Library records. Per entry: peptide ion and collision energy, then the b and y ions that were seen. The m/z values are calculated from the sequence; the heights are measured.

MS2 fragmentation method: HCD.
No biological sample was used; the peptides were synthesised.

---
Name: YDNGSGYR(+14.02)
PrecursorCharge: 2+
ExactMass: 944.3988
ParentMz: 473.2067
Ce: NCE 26
moz: [189.135, 279.098, 334.162, 352.198, 393.140, 409.219, 496.251, 553.273, 667.316, 782.343]
RelativeIntensity: [5, 47, 5, 1, 5, 23, 17, 42, 100, 55]
annotation: ["y1", "b2", "y6++", "y2", "b3", "y3", "y4", "y5", "y6", "y7"]

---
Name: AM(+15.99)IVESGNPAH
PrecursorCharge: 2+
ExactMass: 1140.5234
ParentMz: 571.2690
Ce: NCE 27
moz: [156.077, 219.080, 227.114, 324.167, 332.164, 431.232, 438.210, 462.233, 495.231, 535.750, 560.275, 582.263, 711.306, 810.374, 923.458]
RelativeIntensity: [16, 100, 2, 27, 52, 13, 2, 1, 9, 4, 3, 20, 32, 31, 29]
annotation: ["y1", "b2", "y2", "y3", "b3", "b4", "y4", "y9++", "y5", "y10++", "b5", "y6", "y7", "y8", "y9"]

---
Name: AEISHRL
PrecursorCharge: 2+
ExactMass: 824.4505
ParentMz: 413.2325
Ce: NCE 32
moz: [132.102, 201.087, 256.651, 288.203, 313.193, 377.714, 425.262, 512.294, 625.378, 694.363, 754.421]
RelativeIntensity: [5, 34, 12, 6, 9, 3, 14, 100, 57, 2, 9]
annotation: ["y1", "b2", "y4++", "y2", "y5++", "y6++", "y3", "y4", "y5", "b6", "y6"]

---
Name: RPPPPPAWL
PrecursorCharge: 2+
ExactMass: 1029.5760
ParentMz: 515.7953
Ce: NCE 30
moz: [132.102, 224.637, 254.161, 273.163, 318.181, 321.690, 351.214, 357.208, 448.267, 450.248, 545.319, 583.324, 680.377, 713.409, 777.429, 899.489]
RelativeIntensity: [8, 8, 15, 9, 15, 6, 2, 2, 2, 7, 2, 3, 2, 100, 4, 13]
annotation: ["y1", "b4++", "b2", "b5++", "y2", "b6++", "b3", "b7++", "b4", "b8++", "b5", "y5", "y6", "b7", "y7", "b8"]

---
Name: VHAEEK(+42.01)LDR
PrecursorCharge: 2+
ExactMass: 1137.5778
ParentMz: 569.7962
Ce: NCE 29
moz: [175.119, 237.135, 290.146, 308.172, 403.230, 437.214, 520.262, 566.257, 573.336, 702.378, 736.362, 831.421, 902.458, 964.473, 1039.517]
RelativeIntensity: [8, 54, 1, 11, 1, 2, 88, 2, 4, 8, 1, 22, 100, 2, 2]
annotation: ["y1", "b2", "y2", "b3", "y3", "b4", "y8++", "b5", "y4", "y5", "b6", "y6", "y7", "b8", "y8"]

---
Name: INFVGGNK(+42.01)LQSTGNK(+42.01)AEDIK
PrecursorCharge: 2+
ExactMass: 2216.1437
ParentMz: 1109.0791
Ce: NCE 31
moz: [147.113, 228.134, 260.197, 375.203, 474.271, 504.266, 531.293, 575.304, 702.357, 745.409, 859.452, 872.462, 916.473, 921.981, 985.547, 1017.521, 1104.553, 1113.605, 1232.612, 1345.696, 1515.801, 1629.844, 1686.866, 1743.887, 1842.934]
RelativeIntensity: [12, 100, 29, 90, 9, 20, 2, 32, 8, 16, 10, 19, 41, 2, 3, 35, 69, 2, 38, 41, 12, 3, 8, 28, 3]
annotation: ["y1", "b2", "y2", "b3", "b4", "y4", "b5", "y5", "b7", "y6", "y7", "b8", "y8", "y17++", "b9", "y9", "y10", "b10", "y11", "y12", "y13", "y14", "y15", "y16", "b17"]

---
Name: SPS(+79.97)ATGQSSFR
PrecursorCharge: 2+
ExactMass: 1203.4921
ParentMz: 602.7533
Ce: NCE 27
moz: [175.119, 185.092, 312.659, 322.187, 352.090, 391.693, 409.219, 423.128, 427.212, 496.251, 524.175, 624.310, 681.331, 782.379, 853.416]
RelativeIntensity: [6, 8, 1, 4, 8, 3, 7, 2, 4, 21, 3, 12, 65, 100, 82]
annotation: ["y1", "b2", "y5++", "y2", "b3", "y7++", "y3", "b4", "y8++", "y4", "b5", "y5", "y6", "y7", "y8"]